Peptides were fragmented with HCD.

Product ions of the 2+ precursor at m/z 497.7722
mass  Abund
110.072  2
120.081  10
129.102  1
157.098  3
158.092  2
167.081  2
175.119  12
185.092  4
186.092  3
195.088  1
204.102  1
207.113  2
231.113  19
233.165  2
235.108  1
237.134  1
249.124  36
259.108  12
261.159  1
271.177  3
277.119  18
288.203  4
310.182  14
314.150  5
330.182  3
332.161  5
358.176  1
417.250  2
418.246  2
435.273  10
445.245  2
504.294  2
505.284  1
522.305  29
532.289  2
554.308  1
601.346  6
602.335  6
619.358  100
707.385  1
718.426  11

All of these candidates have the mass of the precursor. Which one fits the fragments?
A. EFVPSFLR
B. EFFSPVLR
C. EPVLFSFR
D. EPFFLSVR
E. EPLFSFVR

Chosen: A (EFVPSFLR).

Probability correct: 99%
Peak labels: 120.08: Imm-F, 157.10: internal PS-CO, 158.09: y1-NH3, 167.08: internal PS-H2O, 175.12: y1, 185.09: internal PS, 207.11: internal SF-CO, 233.17: internal FL-CO, 235.11: internal SF, 249.12: a2, 259.11: b2-H2O, 261.16: internal FL, 271.18: y2-NH3, 277.12: b2, 288.20: y2, 310.18: y5(2+), 314.15: internal PSF-H2O, 332.16: internal PSF, 358.18: b3-H2O, 418.25: y3-NH3, 435.27: y3, 445.25: internal PSFL, 504.29: y4-H2O, 522.31: y4, 601.35: y5-H2O, 602.34: y5-NH3, 619.36: y5, 718.43: y6